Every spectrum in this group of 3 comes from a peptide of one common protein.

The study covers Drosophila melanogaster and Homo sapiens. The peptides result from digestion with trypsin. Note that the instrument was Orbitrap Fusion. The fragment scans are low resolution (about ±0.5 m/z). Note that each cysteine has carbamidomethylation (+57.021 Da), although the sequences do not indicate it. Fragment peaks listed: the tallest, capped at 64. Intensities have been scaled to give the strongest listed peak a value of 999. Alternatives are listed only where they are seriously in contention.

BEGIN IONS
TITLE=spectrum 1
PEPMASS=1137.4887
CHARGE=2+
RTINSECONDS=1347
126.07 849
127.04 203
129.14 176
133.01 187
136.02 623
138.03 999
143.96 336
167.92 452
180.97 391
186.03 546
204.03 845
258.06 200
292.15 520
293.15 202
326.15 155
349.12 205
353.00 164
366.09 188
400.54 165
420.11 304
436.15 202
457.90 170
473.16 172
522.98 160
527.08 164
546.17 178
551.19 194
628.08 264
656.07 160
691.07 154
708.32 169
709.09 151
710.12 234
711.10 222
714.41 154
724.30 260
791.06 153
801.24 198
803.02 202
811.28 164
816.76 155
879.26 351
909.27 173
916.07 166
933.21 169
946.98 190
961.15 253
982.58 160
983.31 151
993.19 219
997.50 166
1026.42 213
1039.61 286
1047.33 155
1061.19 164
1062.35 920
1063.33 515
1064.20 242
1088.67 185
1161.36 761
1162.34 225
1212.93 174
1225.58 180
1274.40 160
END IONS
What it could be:
1. YQQECGSFLVTCSYDSTTK 99%
Fragment annotation: 292.15 -> b2; 349.12 -> y3; 420.11 -> b3; 436.15 -> y4; 551.19 -> y5; 801.24 -> y7; 983.31 -> b8-17; 1062.35 -> y9; 1063.33 -> y9 M+1; 1161.36 -> y10; 1162.34 -> y10 M+1; 1274.40 -> y11

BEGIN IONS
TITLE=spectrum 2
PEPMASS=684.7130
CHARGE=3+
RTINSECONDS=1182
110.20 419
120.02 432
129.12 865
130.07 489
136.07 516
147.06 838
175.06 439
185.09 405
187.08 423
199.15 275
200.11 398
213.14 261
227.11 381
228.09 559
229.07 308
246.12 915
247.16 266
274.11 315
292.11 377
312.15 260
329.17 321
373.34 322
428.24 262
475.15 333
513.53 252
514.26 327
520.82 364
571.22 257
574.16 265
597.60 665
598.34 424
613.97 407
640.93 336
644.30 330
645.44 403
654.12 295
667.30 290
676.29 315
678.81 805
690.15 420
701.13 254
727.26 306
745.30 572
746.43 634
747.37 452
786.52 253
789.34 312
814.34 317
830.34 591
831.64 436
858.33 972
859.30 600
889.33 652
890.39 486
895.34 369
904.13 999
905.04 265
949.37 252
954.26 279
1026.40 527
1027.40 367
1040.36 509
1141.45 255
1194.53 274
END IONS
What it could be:
1. RQPVYTIPAHTNLISDVK 99%
Fragment annotation: 136.07 -> imm Y; 147.06 -> y1; 228.09 -> y2-18; 246.12 -> y2; 373.34 -> b6^2+; 513.53 -> y9^2+ or b9^2+; 597.60 -> y11^2+; 644.30 -> b5; 654.12 -> y12^2+; 678.81 -> prec-18^3+; 690.15 -> b12^2+; 727.26 -> b6-18; 745.30 -> b6; 746.43 -> b13^2+; 786.52 -> y14^2+; 858.33 -> b7; 859.30 -> b7 M+1; 889.33 -> y8; 904.13 -> b16^2+; 1026.40 -> y9 or b9; 1194.53 -> y11

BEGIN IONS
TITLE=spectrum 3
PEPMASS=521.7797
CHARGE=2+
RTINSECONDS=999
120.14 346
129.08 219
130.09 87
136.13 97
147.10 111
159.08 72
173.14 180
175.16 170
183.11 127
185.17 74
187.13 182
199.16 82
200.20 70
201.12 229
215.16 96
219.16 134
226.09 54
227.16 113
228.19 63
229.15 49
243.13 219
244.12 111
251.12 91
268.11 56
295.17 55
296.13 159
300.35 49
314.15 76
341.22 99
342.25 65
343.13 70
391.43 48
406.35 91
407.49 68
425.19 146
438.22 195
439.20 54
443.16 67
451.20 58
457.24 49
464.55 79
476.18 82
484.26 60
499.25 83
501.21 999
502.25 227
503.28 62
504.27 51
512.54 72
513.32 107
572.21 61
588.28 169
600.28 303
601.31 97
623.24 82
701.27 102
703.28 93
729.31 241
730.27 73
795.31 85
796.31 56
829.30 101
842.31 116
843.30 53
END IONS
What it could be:
1. EALEVPSAAR 99%
Fragment annotation: 173.14 -> a2; 175.16 -> y1; 183.11 -> b2-18; 201.12 -> b2; 251.12 -> y5^2+; 296.13 -> b3-18; 314.15 -> b3; 425.19 -> b4-18; 443.16 -> b4; 457.24 -> y9^2+; 484.26 -> y5-17; 501.21 -> y5; 502.25 -> y5 M+1; 600.28 -> y6; 601.31 -> y6 M+1; 729.31 -> y7; 730.27 -> y7 M+1; 842.31 -> y8; 843.30 -> y8 M+1

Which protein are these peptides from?
SD09427p (U4-U6-60K, Q9VVI0, Drosophila melanogaster).

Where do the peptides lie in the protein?
EALEVPSAAR (228-237), RQPVYTIPAHTNLISDVK (469-486), YQQECGSFLVTCSYDSTTK (487-505).

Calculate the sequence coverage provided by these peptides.
That is 47 of 553 residues, so 8%.